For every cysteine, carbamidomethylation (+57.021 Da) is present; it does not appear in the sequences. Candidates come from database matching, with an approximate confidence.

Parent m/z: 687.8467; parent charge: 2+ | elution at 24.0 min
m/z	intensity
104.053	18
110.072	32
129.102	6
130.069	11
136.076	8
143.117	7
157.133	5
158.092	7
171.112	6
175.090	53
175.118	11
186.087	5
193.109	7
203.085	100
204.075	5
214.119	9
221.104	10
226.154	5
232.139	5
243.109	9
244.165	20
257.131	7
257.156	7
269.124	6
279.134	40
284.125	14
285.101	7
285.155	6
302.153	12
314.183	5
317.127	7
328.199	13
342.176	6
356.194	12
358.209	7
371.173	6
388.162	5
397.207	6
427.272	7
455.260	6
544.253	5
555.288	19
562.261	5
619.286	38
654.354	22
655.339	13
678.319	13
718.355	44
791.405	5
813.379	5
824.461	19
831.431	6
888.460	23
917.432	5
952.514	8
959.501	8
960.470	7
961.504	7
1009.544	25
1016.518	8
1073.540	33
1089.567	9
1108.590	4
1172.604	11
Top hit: MAVGGAGIVGGM[Oxidation]NPK
Conf.: high, 99%
Elemental formula: C57H99N17O18S2; Explained intensity: 62%; Peptide ends: one end was not made by the enzyme; Residues whose order the peaks leave open: M1-A2, G11-M12, P14-K15
Fragment annotation: 244.165 y2; 358.209 y3; 562.261 y5; 619.286 y6; 718.355 y7; 831.431 y8; 888.460 y9; 959.501 y10; 1016.518 y11; 1073.540 y12; 1172.604 y13; 203.085 b2; 302.153 b3; 544.253 b7; 129.102 y1-H2O; 226.154 y2-H2O; 555.288 y6-CH4SO; 654.354 y7-CH4SO; 824.461 y9-CH4SO; 952.514 y11-CH4SO; 1009.544 y12-CH4SO; 175.090 a2; 143.117 internal AV-CO; 171.112 internal AV; 186.087 internal GGA; 214.119 internal VGG; 243.109 internal GGAG; 285.155 internal AVGG; 104.053 M immonium

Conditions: Protease for the digest: trypsin. MS2 spectra: HCD, acquired on Q Exactive HF.